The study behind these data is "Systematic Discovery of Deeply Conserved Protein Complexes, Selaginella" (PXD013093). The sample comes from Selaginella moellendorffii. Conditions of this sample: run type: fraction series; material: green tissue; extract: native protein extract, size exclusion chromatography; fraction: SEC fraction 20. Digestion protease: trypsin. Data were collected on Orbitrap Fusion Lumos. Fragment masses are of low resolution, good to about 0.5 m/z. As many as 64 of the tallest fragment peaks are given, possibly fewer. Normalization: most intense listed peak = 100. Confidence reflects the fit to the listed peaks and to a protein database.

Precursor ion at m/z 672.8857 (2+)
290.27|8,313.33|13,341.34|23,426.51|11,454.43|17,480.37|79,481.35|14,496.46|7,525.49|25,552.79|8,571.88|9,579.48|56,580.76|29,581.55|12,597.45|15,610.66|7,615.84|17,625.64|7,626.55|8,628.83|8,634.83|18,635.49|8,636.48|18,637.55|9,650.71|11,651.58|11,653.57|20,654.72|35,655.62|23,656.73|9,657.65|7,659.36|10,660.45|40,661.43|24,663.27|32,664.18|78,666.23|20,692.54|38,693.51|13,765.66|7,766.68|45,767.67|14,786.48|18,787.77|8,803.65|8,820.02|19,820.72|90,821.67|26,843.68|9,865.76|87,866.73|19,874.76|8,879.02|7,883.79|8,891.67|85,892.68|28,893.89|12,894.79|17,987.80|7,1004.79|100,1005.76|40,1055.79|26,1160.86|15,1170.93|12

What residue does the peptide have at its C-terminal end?
That is arginine (R).

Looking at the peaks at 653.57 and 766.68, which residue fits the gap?
The separation is 113.11, consistent with leucine or isoleucine (L/I) at residue mass 113.08.

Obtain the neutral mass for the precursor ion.
That works out to 1343.757 Da: (m/z − 1.00728) × 2.

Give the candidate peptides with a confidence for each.
ALGVLAQLVW(+3.99)DR
Probability correct: 90%

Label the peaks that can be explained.
y2 = 290.27, a4 = 313.33, b4 = 341.34, a5 = 426.51, b5 = 454.43, y3 = 480.37, y3 iso1 = 481.35, b6 = 525.49, y4 = 579.48, a7 = 625.64, b7-H2O = 635.49, b7-NH3 = 636.48, b7 = 653.57, p-H2O++ = 664.18, y5 = 692.54, y5 iso1 = 693.51, b8 = 766.68, b8 iso1 = 767.67, y6 = 820.72, y6 iso1 = 821.67, b9 = 865.76, b9 iso1 = 866.73, y7 = 891.67, y7 iso1 = 892.68, y8-NH3 = 987.80, y8 = 1004.79, y8 iso1 = 1005.76, b10 = 1055.79, y10 = 1160.86, b11 = 1170.93

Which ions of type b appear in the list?
b4, b5, b6, b7, b8, b9, b10 and b11.

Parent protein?
Citrate synthase (SELMODRAFT_228235, D8RSK2), residues 432 to 443; the same sequence is also encoded elsewhere (other genes: 1).

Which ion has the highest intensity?
Ion: y8. m/z: 1004.79. Corresponds to the last 8 residues (LAQLVWDR), charge 1+.

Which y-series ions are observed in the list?
y2, y3, y4, y5, y6, y7, y8 and y10.